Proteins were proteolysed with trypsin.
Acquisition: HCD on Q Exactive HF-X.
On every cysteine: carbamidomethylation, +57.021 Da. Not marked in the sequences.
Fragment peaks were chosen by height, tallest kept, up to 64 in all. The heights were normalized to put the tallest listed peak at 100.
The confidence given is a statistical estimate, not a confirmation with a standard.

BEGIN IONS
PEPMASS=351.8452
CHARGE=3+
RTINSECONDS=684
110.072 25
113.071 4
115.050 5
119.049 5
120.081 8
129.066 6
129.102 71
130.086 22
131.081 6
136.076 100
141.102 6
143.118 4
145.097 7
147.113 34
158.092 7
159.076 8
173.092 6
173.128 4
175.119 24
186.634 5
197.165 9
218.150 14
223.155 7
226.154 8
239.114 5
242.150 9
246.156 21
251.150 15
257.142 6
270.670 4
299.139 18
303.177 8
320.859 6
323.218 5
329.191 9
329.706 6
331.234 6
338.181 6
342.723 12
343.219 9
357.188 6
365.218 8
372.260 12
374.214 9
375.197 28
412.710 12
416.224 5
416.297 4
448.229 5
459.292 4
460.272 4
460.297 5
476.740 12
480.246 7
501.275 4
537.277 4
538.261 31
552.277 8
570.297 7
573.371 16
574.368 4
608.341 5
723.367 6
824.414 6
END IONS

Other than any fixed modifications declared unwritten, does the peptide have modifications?
None.

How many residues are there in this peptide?
10 residues.

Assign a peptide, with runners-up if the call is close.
{"TGATDKDFAK": "99%"}

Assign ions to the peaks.
F immonium = 120.081 | y1-H2O = 129.102 | y1-NH3 = 130.086 | a2 = 131.081 | y1 = 147.113 | b2 = 159.076 | y2 = 218.150 | y3 = 365.218 | y7^2+ = 412.710 | y8^2+ = 448.229 | y9^2+ = 476.740 | y4 = 480.246 | y5 = 608.341 | y6 = 723.367 | y7 = 824.414

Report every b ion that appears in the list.
b2.

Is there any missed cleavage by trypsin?
The count is 1, after K6.